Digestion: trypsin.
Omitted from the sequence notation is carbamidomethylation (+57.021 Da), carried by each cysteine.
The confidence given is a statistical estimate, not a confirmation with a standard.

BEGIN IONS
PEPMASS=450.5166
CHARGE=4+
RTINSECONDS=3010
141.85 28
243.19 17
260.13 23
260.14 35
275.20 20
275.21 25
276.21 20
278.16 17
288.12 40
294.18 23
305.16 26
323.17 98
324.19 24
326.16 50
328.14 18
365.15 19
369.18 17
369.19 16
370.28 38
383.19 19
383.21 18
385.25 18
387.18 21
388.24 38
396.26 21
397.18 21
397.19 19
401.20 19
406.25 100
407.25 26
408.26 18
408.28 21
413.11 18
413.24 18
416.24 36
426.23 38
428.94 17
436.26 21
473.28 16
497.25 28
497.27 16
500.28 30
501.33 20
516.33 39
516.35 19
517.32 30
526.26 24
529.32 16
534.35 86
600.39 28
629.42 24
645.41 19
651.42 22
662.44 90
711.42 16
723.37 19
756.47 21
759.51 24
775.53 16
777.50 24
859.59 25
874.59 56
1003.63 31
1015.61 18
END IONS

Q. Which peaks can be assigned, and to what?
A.
mz,ion
275.21,y2
406.25,y3
534.35,y4
662.44,y5
775.53,y6
874.59,y7
1003.63,y8
397.19,b4
388.24,y3-H2O
517.32,y4-NH3
645.41,y5-NH3
529.32,y9-NH3 2+
288.12,internal-SAE
323.17,internal-PPQ
370.28,internal-LKK
401.20,internal-ISAE
501.33,internal-LKKM

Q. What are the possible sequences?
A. MAPPQISAEVLKKMKK (prob. 99%)